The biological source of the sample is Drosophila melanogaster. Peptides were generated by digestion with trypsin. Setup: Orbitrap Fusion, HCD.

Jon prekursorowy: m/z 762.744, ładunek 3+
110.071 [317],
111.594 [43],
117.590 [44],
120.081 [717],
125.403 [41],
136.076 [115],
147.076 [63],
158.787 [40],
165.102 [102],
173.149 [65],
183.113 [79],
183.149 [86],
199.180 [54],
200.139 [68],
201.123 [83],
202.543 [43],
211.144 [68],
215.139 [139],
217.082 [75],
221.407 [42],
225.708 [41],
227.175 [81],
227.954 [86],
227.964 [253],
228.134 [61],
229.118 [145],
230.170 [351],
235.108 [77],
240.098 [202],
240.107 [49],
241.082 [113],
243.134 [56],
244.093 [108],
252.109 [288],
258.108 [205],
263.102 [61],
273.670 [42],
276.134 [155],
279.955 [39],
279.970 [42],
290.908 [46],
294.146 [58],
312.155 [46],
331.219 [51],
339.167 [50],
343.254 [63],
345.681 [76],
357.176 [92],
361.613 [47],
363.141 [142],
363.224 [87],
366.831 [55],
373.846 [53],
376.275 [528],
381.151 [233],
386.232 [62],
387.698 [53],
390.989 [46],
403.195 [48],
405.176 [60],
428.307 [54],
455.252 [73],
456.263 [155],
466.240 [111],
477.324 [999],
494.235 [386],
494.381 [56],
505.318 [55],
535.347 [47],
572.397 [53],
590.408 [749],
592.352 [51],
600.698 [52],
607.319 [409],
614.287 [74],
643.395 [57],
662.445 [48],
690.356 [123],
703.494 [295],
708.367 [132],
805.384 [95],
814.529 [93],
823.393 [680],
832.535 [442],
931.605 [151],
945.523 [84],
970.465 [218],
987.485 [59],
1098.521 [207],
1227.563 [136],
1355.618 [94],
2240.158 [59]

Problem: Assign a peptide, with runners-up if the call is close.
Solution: HNEIITDFQEQVEILTK(tmt), secure

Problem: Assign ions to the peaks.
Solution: 110.07 (immonium H) | 120.08 (immonium F) | 199.18 (internal II-CO) | 200.14 (internal QV-CO) | 201.12 (internal VE-CO) | 215.14 (internal IT) | 217.08 (internal TD) | 227.18 (internal II) | 228.13 (internal QV) | 229.12 (internal VE) | 230.17 (tag ion) | 235.11 (internal DF-CO) | 240.10 (internal QE-H2O) | 243.13 (internal EI) | 244.09 (internal NE) | 252.11 (b2) | 258.11 (internal QE) | 263.10 (internal DF) | 276.13 (internal FQ) | 339.17 (internal NEI-H2O) | 345.68 (b6-H2O++) | 357.18 (internal NEI) | 363.14 (b3-H2O) | 376.28 (y1) | 381.15 (b3) | 403.20 (b7-H2O++) | 405.18 (internal FQE) | 466.24 (a4) | 477.32 (y2) | 494.24 (b4) | 572.40 (y3-H2O) | 590.41 (y3) | 607.32 (b5) | 614.29 (b10++) | 690.36 (b6-H2O) | 703.49 (y4) | 708.37 (b6) | 805.38 (b7-H2O) | 814.53 (y5-H2O) | 823.39 (b7) | 832.54 (y5) | 931.61 (y6) | 970.47 (b8) | 1098.52 (b9) | 1227.56 (b10) | 1355.62 (b11)